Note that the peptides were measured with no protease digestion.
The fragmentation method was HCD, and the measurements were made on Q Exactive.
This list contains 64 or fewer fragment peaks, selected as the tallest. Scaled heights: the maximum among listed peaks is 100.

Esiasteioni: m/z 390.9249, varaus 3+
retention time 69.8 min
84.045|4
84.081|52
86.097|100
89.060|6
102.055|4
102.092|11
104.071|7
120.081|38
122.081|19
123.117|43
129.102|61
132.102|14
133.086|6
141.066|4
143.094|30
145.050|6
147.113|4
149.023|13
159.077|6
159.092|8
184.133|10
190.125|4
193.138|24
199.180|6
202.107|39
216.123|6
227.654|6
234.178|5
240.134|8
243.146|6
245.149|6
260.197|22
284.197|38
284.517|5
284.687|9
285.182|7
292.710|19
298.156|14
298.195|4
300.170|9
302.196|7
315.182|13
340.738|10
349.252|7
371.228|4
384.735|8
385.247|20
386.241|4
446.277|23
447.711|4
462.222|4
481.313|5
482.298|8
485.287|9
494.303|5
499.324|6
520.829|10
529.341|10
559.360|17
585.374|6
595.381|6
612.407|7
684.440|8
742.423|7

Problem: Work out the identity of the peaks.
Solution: y1 +I 132.102; y2 +K 260.197; y3 +W 446.277; y4 +I 559.360; b3 +KEK 386.241; b4 +L 499.324; b5 +I 612.407; b2-H2O 240.134; b4-H2O 481.313; b4-NH3 482.298; b5-NH3 595.381; b5-NH3++ 298.195; precursor-NH3+++ 385.247; EKL internal 371.228; immonium E-H2O 84.045; immonium K-NH3 84.081; immonium L/I 86.097; immonium E 102.055; immonium W 159.092

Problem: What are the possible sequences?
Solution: KEKLIIWKI - 99%

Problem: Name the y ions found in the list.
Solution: y1, y2, y3 and y4.